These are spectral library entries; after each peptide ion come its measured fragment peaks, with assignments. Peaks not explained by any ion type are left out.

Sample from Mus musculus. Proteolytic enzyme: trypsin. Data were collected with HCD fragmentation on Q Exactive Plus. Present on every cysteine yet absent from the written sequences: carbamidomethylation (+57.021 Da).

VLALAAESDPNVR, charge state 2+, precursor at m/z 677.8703
```text
102.06 | 5 immonium E
157.13 | 13 int LA-CO
175.12 | 12 y_1
185.13 | 18 int LA
185.16 | 33 a_2
213.16 | 47 b_2
256.17 | 14 int ALA
284.20 | 55 b_3
298.21 | 8 int LAL
327.20 | 5 int ALAA
369.25 | 8 int LALA
369.29 | 5 a_4
371.20 | 5 y_3-NH3
397.28 | 6 b_4
485.28 | 100 y_4
600.31 | 5 y_5
687.34 | 21 y_6
816.38 | 25 y_7
887.42 | 47 y_8
958.46 | 46 y_9
1071.54 | 13 y_10
1142.58 | 20 y_11
```
Probability correct: 99%

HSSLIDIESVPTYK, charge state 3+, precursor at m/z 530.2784
```text
110.07 | 74 immonium H
129.10 | 100 y_1-H2O
130.09 | 48 y_1-NH3
136.08 | 82 immonium Y
147.11 | 92 y_1
225.10 | 26 b_2
310.18 | 25 y_2
425.22 | 36 b_4
508.28 | 95 y_4
631.32 | 25 b_12-H2O 2+
653.32 | 92 b_6
694.38 | 43 y_6
```
Probability correct: 99%

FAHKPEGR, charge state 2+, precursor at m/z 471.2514
```text
70.07 | 5 immonium P
84.04 | 16 immonium E-H2O
84.08 | 28 immonium K-NH3
102.06 | 17 immonium E
110.07 | 100 immonium H
120.08 | 16 immonium F
175.12 | 23 y_1
191.12 | 7 a_2
209.10 | 7 int AH
232.14 | 23 y_2
266.16 | 22 int HK
356.17 | 33 b_3
362.20 | 10 y_6 2+
458.24 | 96 y_4
586.33 | 44 y_5
723.39 | 8 y_6
```
Probability correct: 99%

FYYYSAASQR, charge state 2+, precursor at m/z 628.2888
```text
101.07 | 11 immonium Q
120.08 | 65 immonium F
136.08 | 100 immonium Y
175.12 | 19 y_1
283.14 | 85 a_2
299.14 | 19 int YY-CO
311.14 | 41 b_2
327.13 | 6 int YY
390.21 | 6 y_3
461.25 | 13 y_4
532.28 | 16 y_5
619.32 | 56 y_6
782.38 | 58 y_7
945.44 | 66 y_8
1108.51 | 7 y_9
```
Probability correct: 99%

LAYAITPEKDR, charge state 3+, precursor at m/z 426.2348
```text
102.06 | 49 immonium E
136.08 | 100 immonium Y
157.13 | 78 a_2
175.12 | 48 y_1
185.13 | 33 b_2
322.67 | 19 y_5 2+
330.18 | 38 b_3-H2O
644.33 | 71 y_5
745.38 | 35 y_6
858.47 | 23 y_7
929.51 | 17 y_8
```
Probability correct: 99%